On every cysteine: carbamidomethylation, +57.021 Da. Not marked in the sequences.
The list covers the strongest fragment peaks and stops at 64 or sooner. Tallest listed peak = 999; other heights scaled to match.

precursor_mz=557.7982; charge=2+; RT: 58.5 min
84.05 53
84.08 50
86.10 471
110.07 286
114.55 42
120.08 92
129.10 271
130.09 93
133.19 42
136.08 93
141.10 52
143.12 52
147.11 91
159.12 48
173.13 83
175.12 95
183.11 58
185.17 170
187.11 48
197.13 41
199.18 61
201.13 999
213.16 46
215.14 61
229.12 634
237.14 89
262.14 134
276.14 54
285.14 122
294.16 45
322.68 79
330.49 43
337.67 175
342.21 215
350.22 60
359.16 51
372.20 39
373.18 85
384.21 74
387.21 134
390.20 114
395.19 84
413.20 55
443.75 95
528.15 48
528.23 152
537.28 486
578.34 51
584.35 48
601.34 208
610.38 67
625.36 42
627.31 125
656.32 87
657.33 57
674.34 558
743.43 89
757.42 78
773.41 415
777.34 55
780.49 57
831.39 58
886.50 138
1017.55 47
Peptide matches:
  DLIVHFQDK - very strong
Theoretical neutral mass: 1113.5819 Da; Precursor error: -0.0 ppm; Matched intensity: 73%; Backbone bonds with an ion: 7 of 8; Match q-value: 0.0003; From protein: Vacuolar protein sorting-associated protein 8 homolog (VPS8, Q8N3P4); Residues: 638-646; Taxon: Homo sapiens; Residues whose order the peaks leave open: D1-L2
Annotated peaks:
- Q-NH3 immonium, 84.05
- K-NH3 immonium, 84.08
- L/I immonium, 86.10
- H immonium, 110.07
- F immonium, 120.08
- y1-H2O, 129.10
- y1-NH3, 130.09
- y1, 147.11
- int(IV-CO), 185.17
- a2, 201.13
- int(IV), 213.16
- b2, 229.12
- int(VH), 237.14
- y2, 262.14
- int(FQ), 276.14
- int(HF), 285.14
- y5^2+, 337.67
- b3, 342.21
- int(IVH), 350.22
- y3-NH3, 373.18
- int(VHF), 384.21
- y6^2+, 387.21
- y3, 390.20
- int(HFQ), 413.20
- y7^2+, 443.75
- y4, 537.28
- b5, 578.34
- y5, 674.34
- y6, 773.41
- y7, 886.50

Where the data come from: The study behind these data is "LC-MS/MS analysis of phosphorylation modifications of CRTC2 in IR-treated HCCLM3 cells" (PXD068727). Source organism: Homo sapiens. The peptides result from digestion with trypsin. MS/MS on Orbitrap Eclipse, fragmentation by HCD.